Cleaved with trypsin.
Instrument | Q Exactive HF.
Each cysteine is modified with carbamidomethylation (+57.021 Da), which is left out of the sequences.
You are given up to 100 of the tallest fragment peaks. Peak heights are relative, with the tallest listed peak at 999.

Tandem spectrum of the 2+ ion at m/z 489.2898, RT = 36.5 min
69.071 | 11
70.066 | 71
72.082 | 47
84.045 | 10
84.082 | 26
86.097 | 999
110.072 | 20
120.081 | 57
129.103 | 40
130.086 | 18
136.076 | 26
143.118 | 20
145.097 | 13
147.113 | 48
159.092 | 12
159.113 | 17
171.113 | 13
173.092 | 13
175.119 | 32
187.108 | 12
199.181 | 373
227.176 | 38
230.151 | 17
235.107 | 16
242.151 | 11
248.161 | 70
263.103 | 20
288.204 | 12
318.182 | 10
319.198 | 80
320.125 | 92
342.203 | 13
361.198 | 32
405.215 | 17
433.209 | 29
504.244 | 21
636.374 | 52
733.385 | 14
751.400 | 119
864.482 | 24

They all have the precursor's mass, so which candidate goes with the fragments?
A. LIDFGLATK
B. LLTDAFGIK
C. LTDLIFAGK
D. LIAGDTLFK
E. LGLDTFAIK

LIDFGLATK, listed as A. Matched b and y fragment ions: 8 for A, 4 for B, 2 for C, 4 for D and 3 for E.

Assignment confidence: confident
Peak identities: imm(K-NH3) = 84.082 | imm(L/I) = 86.097 | imm(F) = 120.081 | y1-H2O = 129.103 | y1-NH3 = 130.086 | int(GL-CO) = 143.118 | int(AT-CO) = 145.097 | y1 = 147.113 | int(GL) = 171.113 | int(AT) = 173.092 | a2 = 199.181 | b2 = 227.176 | y2-H2O = 230.151 | int(DF-CO) = 235.107 | int(GLA) = 242.151 | y2 = 248.161 | int(DF) = 263.103 | int(FGL) = 318.182 | y3 = 319.198 | int(DFG) = 320.125 | b3 = 342.203 | int(IDFG) = 433.209 | y6 = 636.374 | y7-H2O = 733.385 | y7 = 751.400 | y8 = 864.482